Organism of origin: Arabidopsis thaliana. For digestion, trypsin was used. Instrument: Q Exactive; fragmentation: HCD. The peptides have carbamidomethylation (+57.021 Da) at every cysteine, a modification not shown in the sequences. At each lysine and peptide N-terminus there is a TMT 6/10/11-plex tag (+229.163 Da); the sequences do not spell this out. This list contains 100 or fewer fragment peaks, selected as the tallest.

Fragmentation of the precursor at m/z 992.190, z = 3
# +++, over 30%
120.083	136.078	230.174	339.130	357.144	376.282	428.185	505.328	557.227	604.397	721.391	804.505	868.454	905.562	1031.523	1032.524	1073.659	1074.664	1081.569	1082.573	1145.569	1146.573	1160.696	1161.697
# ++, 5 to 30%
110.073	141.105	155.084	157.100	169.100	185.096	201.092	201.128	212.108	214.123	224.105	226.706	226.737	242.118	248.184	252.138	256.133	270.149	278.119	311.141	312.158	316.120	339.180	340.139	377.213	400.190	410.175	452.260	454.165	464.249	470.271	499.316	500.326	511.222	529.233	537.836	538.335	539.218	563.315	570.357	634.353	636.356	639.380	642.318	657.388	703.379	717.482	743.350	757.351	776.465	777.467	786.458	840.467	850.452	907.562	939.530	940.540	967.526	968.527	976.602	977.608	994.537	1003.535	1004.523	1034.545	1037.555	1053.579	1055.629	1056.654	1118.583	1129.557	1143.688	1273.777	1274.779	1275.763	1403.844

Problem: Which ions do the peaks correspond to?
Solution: y1 +K (376.28), y2 +E (505.33), y3 +V (604.40), y4 +L (717.48), y6 +TS (905.56), y7 +A (976.60), y8 +P (1073.66), y9 +S (1160.70), y10 +I (1273.78), b1 +M(ox) (377.21), b2 +S (464.25), b3 +V (563.32), b4 +A (634.35), b5 +S (721.39), b6 +F (868.45), b7 +Y (1031.52), b8 +N (1145.57), y19-H2O^2 (1118.58), b3-CH4SO (499.32), b4-CH4SO (570.36), b5-CH4SO (657.39), b5-H2O (703.38), b6-H2O (850.45), b7-CH4SO (967.53), b8-CH4SO (1081.57), a6 (840.47), a7 (1003.54), int(PGS-H2O) (224.11), int(PGS) (242.12), int(PAT-H2O) (252.14), int(SPA) (256.13), int(PAT) (270.15), int(DAE) (316.12), int(PGSD) (357.14), int(PGSDA) (428.19), int(PATSL) (470.27), int(PGSDAE) (557.23), immonium F (120.08), immonium Y (136.08), whole tag (230.17), b3-CH4SO iso1 (500.33), y7 iso1 (977.61), a7 iso1 (1004.52), b7 iso1 (1032.52), y8 iso1 (1074.66), b8-CH4SO iso1 (1082.57), y9 iso1 (1161.70), y10 iso1 (1274.78), y10 iso2 (1275.76)

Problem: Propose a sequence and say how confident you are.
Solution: M(ox)SVASFYNPGSDAEISPATSLVEK - 99%